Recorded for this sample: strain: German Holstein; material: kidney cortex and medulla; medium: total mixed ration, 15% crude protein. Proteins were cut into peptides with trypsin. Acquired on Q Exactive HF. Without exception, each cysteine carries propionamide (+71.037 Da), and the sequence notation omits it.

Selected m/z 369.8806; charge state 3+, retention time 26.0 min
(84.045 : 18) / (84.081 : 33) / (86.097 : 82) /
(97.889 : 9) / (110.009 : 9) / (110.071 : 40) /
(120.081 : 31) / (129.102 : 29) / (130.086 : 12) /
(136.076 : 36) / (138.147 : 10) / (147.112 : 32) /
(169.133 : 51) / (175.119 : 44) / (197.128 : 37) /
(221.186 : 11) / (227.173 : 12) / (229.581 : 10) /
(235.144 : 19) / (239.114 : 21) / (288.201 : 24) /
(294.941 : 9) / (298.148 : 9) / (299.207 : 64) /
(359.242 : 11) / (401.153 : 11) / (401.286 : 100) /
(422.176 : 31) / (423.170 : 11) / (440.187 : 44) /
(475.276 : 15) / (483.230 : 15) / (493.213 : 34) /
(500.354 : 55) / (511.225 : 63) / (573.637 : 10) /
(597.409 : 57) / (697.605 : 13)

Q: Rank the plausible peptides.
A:
1) HTGSGAPVLLR (confidence 0.99)

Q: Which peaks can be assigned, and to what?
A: 175.119 (y1 +R) | 288.201 (y2 +L) | 401.286 (y3 +L) | 500.354 (y4 +V) | 597.409 (y5 +P) | 299.207 (y5^2) | 239.114 (b2 +HT) | 440.187 (b5 +GSG) | 511.225 (b6 +A) | 422.176 (b5-H2O) | 493.213 (b6-H2O) | 483.230 (a6) | 169.133 (PV-CO internal) | 197.128 (PV internal) | 227.173 (LL internal) | 86.097 (imm L/I) | 110.071 (imm H)